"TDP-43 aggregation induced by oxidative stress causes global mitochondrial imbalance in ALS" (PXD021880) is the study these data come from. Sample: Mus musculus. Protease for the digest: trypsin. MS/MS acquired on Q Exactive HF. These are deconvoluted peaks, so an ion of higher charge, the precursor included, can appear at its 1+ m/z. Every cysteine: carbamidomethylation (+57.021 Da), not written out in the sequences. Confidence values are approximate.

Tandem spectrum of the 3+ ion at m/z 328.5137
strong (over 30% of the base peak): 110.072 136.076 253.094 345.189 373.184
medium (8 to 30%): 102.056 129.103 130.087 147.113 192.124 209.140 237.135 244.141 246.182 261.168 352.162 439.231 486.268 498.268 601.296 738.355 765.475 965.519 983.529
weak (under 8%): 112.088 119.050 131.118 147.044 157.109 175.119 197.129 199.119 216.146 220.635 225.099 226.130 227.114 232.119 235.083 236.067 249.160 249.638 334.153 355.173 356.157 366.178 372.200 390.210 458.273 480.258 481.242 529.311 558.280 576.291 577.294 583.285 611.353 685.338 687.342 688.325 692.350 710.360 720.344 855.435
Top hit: RSEIDHVK (prob. 0.99)
Mods: none
Mass error: -0.3 ppm
Explained intensity: 76%
Bond coverage: 6 of 7
Measured neutral mass: 982.519 Da
Termini: one end was not made by the enzyme
What each peak is:
* 102.056 = imm E
* 110.072 = imm H
* 112.088 = imm R-NH3
* 129.103 = y1-H2O
* 130.087 = y1-NH3
* 147.113 = y1
* 192.124 = y3²⁺
* 209.140 = int. HV-CO
* 216.146 = a2
* 225.099 = int. DH-CO
* 226.130 = b2-H2O
* 227.114 = b2-NH3
* 237.135 = int. HV
* 244.141 = b2
* 246.182 = y2
* 249.638 = y4²⁺
* 253.094 = int. DH
* 345.189 = a3
* 352.162 = int. DHV
* 355.173 = b3-H2O
* 356.157 = b3-NH3
* 366.178 = int. IDH
* 373.184 = b3
* 458.273 = a4
* 480.258 = y4-H2O
* 481.242 = y4-NH3
* 486.268 = b4
* 498.268 = y4
* 583.285 = b5-H2O
* 601.296 = b5
* 611.353 = y5
* 710.360 = a6
* 720.344 = b6-H2O
* 738.355 = b6
* 983.529 = precursor